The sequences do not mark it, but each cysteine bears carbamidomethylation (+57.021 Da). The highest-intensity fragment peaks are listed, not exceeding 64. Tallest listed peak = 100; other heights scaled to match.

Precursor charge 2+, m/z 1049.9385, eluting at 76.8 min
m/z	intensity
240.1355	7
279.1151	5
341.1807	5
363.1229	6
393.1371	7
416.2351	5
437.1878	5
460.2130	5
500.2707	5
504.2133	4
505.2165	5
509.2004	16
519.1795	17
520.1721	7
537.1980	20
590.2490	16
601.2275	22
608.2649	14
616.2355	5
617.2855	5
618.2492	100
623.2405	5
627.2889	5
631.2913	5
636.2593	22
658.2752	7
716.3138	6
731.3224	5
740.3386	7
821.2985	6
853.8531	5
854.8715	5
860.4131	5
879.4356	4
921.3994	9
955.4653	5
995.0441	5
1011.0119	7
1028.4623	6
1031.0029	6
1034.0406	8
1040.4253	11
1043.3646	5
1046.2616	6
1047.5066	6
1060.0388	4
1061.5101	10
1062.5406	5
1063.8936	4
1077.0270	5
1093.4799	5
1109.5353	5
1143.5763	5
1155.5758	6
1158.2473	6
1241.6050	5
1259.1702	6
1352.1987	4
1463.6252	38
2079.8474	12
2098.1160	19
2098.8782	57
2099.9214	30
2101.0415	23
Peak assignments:
- 618.25: b6-H2O
- 2098.88: prec
- 1463.63: y12
- 636.26: b6
- 537.20: b5
- 519.18: b5-H2O
- 509.20: a5
- 608.26: a6
- 921.40: y7
- 393.14: b3
- 520.17: b5-NH3
- 341.18: int. GSVP
- 627.29: y5
Proposed peptide: DYNGSVPSDDQFFDSFMK - fairly confident, 90%
PTMs: none
Molecular formula: C93H127N21O33S
Monoisotopic mass: 2097.8626 Da
Mass error: -0.1 ppm
Intensity explained: 46%
Cleavages seen: 5 of 17

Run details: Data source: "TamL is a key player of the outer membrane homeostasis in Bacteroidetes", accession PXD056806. Source organism: Flavobacterium johnsoniae. Conditions of this sample: medium: CYE medium. Protein cleavage by trypsin. The instrument used was timsTOF Pro.